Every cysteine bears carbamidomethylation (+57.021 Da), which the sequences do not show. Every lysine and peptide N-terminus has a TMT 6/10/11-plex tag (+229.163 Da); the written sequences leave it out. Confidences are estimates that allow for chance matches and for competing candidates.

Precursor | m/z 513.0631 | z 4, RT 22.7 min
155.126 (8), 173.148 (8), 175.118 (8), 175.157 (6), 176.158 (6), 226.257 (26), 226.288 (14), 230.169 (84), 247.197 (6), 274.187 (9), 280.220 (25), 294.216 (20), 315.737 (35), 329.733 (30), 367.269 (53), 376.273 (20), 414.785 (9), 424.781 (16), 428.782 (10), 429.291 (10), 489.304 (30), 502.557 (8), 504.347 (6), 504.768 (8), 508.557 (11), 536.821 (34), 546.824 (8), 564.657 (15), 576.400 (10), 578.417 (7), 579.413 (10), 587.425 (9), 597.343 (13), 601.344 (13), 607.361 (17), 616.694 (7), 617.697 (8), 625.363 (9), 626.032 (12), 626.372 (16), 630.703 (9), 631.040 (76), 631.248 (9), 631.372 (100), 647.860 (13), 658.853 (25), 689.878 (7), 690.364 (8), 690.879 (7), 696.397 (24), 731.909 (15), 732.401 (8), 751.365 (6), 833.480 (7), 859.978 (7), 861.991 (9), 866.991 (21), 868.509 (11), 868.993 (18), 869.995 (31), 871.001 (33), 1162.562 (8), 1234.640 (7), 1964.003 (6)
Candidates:
1) KAPTTDEDKK - 99%
PTMs: only the fixed ones
Explained intensity: 38%
Neutral mass: 2048.223 Da
Explained peaks:
- 376.273: y1
- 367.269: y2^2
- 424.781: y3^2
- 489.304: y4^2
- 546.824: y5^2
- 597.343: y6^2
- 647.860: y7^2
- 696.397: y8^2
- 731.909: y9^2
- 587.425: b1
- 294.216: b1^2
- 329.733: b2^2
- 428.782: b4^2
- 536.821: b6^2
- 601.344: b7^2
- 658.853: b8^2
- 508.557: precursor-18^4
- 230.169: tag ion

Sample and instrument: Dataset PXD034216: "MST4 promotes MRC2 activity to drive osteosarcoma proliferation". This sample is of Homo sapiens origin. Experimental condition: strain: SaOS-2; material: osteosarcoma cells; tmt mix: MST4 overexpression and empty vector control, three replicates each. Enzymatic digestion was performed using trypsin. Acquisition details: instrument Orbitrap Fusion, fragmentation HCD.